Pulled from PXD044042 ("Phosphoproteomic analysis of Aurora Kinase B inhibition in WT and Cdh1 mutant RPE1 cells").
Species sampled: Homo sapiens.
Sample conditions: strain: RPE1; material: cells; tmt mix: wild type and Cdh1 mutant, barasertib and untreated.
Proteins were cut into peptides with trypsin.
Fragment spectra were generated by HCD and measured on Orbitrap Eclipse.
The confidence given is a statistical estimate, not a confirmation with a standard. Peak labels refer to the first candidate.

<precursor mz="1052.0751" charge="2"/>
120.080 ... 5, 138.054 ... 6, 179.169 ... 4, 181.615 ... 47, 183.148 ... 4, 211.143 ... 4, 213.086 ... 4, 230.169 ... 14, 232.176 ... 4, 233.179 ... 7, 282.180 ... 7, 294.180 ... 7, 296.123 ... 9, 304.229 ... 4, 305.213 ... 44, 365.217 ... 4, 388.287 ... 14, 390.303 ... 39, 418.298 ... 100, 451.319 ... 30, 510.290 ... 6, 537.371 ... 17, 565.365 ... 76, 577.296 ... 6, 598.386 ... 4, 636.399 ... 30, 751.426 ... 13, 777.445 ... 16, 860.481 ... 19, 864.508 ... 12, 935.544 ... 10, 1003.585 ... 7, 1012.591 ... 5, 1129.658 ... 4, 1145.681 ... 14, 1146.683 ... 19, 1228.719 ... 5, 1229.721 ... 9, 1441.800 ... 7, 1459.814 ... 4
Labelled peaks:
- 451.319: y1+
- 636.399: y3+
- 751.426: y4+
- 864.508: y5+
- 935.544: y6+
- 1145.681: y8+
- 418.298: b1+
- 565.365: b2+
- 777.445: b4+
- 1228.719: y9-H3PO4+
- 860.481: b5-H3PO4+
- 390.303: a1+
- 537.371: a2+
- 183.148: int. PL-CO
- 211.143: int. PL
- 213.086: int. PD
- 282.180: int. PLA
- 510.290: int. PLALD
- 120.080: imm(F)
- 305.213: cleaved tag
- 1146.683: y8+ isotope
First choice: (tmtpro)-LFPDT(ph)PLALDANK(tmtpro) [99%]
Chemical formula: C81[13C]14H154N17[15N]4O29P
Theoretical neutral mass: 2102.1310 Da
Precursor mass error: +2.2 ppm
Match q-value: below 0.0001
Protein match: Interleukin enhancer-binding factor 3 (ILF3, Q12906)
Protein positions: 588-600
Organism: Homo sapiens
Measured neutral mass: 2102.136 Da